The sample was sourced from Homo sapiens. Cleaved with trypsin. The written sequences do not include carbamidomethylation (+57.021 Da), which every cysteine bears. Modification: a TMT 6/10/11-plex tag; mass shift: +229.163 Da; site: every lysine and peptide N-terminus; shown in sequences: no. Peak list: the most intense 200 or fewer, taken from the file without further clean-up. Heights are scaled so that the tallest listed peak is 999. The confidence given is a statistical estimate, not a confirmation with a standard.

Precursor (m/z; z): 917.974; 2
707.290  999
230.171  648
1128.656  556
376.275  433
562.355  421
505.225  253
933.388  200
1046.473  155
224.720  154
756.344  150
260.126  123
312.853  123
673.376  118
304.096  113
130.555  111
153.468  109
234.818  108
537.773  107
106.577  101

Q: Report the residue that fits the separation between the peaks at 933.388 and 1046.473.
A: Here the gap is 113.085, a match for leucine or isoleucine (L/I) with its residue mass of 113.084.

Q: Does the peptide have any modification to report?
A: No modifications to list.

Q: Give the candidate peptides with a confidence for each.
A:
  CDSDPELVQWK | 99%

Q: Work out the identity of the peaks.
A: 376.28 -> y1 | 562.36 -> y2 | 1128.66 -> y7 | 505.23 -> b2 | 707.29 -> b4 | 933.39 -> b6 | 1046.47 -> b7 | 673.38 -> y3-NH3 | 230.17 -> tag ion